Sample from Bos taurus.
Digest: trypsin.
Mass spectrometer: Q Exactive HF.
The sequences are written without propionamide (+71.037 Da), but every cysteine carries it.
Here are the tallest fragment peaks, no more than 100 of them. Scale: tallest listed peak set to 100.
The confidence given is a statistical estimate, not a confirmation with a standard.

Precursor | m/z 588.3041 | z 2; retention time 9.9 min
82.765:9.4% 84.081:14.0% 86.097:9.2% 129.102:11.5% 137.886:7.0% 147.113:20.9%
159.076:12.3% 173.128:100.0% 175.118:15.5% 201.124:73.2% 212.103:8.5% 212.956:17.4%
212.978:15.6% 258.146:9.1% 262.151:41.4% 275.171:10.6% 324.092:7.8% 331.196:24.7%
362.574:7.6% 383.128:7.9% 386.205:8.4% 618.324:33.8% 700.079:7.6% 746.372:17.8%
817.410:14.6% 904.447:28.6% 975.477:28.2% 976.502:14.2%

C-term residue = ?
K (lysine).

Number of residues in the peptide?
Length: 11 residues.

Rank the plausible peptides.
SLASAQSQQQK
Match confidence: 0.99

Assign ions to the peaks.
84.081 is imm K-NH3; 86.097 is imm L/I; 129.102 is y1-H2O; 147.113 is y1; 159.076 is int. AS; 173.128 is a2; 201.124 is b2; 258.146 is y2-NH3; 275.171 is y2; 386.205 is y3-NH3; 618.324 is y5; 746.372 is y6; 817.410 is y7; 904.447 is y8; 975.477 is y9

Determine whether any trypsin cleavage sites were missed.
Missed sites: 0.

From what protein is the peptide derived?
GPN-loop GTPase 1 (GPN1, A4FUD1), residues 279 to 289.

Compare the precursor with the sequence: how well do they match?
Theory gives m/z 588.3044; the error is then -0.5 ppm.

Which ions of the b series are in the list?
b2.